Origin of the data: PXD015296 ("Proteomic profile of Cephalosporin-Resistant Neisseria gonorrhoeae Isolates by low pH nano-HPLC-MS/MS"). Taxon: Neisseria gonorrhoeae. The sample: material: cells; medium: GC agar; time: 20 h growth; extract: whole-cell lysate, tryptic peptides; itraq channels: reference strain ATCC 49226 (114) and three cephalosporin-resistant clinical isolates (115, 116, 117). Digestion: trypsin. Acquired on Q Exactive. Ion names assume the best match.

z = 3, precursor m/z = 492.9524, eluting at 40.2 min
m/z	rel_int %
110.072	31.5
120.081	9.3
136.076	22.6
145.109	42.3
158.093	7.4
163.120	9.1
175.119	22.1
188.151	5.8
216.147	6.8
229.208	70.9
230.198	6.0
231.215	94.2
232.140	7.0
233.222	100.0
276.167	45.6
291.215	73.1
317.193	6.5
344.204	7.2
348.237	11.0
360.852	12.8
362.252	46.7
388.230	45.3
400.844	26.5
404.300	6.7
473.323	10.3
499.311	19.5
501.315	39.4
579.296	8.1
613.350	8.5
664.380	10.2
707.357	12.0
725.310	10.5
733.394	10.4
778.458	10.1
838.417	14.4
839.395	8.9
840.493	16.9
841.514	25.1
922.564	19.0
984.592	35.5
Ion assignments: y1 +K[iTRAQ4plex] (291.215); y2 +A (362.252); y3 +H (499.311); y4 +N (613.350); b1 +[iTRAQ4plex]-A (216.147); b2 +T (317.193); b3 +A (388.230); b4 +L (501.315); b5 +Y (664.380); b6-18 (733.394); a1 (188.151); a4 (473.323); imm H (110.072); imm Y (136.076); intact tag (145.109)
Assignment: [iTRAQ4plex]-ATALYSLNHAK[iTRAQ4plex] (0.99)
Modifications: an iTRAQ 4-plex tag on the N-terminus and an iTRAQ 4-plex tag on K11 | Elemental formula: C61[13C]6H109N17[15N]2O18 | Intensity explained: 39% | Bonds covered: 9 of 10